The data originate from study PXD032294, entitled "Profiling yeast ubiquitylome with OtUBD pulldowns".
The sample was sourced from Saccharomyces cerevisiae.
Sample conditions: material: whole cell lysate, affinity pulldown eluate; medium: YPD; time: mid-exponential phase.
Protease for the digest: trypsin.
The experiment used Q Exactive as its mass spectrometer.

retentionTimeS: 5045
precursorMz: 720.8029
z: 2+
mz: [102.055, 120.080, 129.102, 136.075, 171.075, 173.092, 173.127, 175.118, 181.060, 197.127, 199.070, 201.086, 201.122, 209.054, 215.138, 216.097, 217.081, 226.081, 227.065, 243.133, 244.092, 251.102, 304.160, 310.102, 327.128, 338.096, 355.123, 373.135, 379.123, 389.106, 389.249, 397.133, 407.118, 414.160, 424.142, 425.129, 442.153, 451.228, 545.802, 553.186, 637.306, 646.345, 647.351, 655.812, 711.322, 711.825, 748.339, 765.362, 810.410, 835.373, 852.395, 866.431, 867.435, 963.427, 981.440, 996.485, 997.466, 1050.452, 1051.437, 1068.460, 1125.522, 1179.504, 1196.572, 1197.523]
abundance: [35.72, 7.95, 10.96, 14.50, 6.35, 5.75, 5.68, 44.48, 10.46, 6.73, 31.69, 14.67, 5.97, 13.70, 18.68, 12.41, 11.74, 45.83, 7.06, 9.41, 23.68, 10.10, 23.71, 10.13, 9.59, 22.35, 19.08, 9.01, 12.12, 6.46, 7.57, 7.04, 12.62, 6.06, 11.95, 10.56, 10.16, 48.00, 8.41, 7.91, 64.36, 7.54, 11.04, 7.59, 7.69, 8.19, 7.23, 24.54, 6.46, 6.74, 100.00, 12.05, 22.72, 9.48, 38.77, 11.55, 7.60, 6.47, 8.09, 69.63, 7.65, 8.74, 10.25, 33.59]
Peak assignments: 175.118 (y_1), 304.160 (y_2), 451.228 (y_3), 637.306 (y_4), 765.362 (y_5), 852.395 (y_6), 981.440 (y_7), 1068.460 (y_8), 244.092 (b_2), 373.135 (b_3), 748.339 (y_5-NH3), 835.373 (y_6-NH3), 963.427 (y_7-H2O), 1050.452 (y_8-H2O), 1051.437 (y_8-NH3), 1179.504 (y_9-H2O), 226.081 (b_2-H2O), 227.065 (b_2-NH3), 355.123 (b_3-H2O), 442.153 (b_4-H2O), 102.055 (a_1), 216.097 (a_2), 199.070 (internal ES-H2O), 217.081 (internal ES), 120.080 (imm. F)
Best match: ENESESQWFER 0.99
Mods: none
Calculated mass: 1439.5953 Da
Intensity explained: 62%
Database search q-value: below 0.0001
Protein: Protein phosphatase 2C homolog 3 (PTC3, P34221)
Location: 296-306
Order not fixed by the main ion series: E1-N2